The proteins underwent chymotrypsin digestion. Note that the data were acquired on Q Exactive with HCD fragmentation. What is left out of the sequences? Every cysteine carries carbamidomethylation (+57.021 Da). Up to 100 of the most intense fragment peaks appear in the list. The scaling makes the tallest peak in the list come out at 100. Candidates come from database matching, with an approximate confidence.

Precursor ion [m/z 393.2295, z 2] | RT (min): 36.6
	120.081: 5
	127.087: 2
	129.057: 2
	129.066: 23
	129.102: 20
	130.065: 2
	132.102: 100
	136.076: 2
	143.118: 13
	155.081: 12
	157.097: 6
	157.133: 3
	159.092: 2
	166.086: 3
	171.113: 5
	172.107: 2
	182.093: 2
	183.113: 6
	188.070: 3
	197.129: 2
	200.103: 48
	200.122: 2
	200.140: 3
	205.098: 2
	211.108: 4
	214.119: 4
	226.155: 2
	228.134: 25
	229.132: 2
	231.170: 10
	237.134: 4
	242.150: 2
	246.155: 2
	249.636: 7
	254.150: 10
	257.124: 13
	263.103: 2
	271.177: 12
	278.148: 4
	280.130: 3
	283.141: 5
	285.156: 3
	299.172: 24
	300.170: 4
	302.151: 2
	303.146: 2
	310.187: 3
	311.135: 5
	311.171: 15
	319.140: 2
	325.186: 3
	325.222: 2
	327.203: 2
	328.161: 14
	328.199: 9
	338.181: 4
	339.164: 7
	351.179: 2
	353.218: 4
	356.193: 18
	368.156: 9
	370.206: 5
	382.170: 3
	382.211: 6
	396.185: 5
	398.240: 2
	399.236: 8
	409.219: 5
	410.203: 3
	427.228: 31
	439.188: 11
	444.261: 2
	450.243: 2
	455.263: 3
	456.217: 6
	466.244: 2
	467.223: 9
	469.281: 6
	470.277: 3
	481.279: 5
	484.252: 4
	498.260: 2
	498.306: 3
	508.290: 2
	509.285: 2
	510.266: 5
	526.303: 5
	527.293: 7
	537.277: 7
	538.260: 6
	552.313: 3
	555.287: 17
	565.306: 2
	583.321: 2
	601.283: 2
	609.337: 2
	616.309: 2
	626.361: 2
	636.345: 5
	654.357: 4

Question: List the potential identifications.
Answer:
#1 GAAVQAGVL, 90%

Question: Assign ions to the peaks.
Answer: 132.102 (y1), 200.103 (b3), 427.228 (b5), 228.134 (internal VQ), 299.172 (b4), 129.066 (b2), 129.102 (internal GV-CO), 356.193 (internal VQAG), 555.287 (b7), 143.118 (internal AV-CO), 257.124 (internal QAG), 271.177 (a4), 231.170 (y2), 399.236 (a5), 537.277 (b7-H2O), 527.293 (a7), 538.260 (b7-NH3), 157.097 (internal GV), 171.113 (internal AV), 409.219 (b5-H2O), 636.345 (b8-H2O), 370.206 (internal AAVQ), 654.357 (b8), 410.203 (b5-NH3), 200.140 (internal VQ-CO), 626.361 (a8), 172.107 (a3), 242.150 (internal AAV), 182.093 (b3-H2O)

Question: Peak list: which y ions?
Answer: y1 and y2.

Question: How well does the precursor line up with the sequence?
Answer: Calc. m/z 393.2294, error +0.2 ppm.

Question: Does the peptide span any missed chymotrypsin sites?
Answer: Missed cleavages: none.

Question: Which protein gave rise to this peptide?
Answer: Endoplasmic reticulum chaperone BiP (HSPA5, P11021), residues 397 to 405.